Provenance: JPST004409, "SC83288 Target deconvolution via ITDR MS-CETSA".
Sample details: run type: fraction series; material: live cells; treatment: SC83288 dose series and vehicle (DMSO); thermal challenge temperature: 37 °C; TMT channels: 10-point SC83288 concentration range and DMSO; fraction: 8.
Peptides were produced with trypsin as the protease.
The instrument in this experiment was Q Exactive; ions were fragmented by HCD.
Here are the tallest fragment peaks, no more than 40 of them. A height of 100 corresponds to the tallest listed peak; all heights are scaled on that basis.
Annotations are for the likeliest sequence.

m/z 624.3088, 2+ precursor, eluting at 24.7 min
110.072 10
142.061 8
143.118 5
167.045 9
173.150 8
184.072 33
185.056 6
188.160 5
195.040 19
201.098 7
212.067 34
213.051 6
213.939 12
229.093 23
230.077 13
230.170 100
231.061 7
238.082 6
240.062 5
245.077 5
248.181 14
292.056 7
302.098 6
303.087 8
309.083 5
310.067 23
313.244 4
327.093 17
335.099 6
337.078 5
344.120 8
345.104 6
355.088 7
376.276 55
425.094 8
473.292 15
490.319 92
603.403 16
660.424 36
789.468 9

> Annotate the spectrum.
{"376.276": "y1", "490.319": "y2", "603.403": "y3", "660.424": "y4", "789.468": "y5", "229.093": "b2", "344.120": "b3", "473.292": "y2-NH3", "212.067": "b2-NH3", "327.093": "b3-NH3", "201.098": "a2", "230.077": "ND internal", "231.061": "DD internal", "245.077": "DE internal", "302.098": "DEG internal", "345.104": "NDD internal", "230.170": "whole tag"}

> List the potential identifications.
NNDDEGINK[+229.1629] (high, 99%)

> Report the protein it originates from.
EMP1-trafficking protein (PF3D7_0730900, Q8IBF2), residues 511 to 519.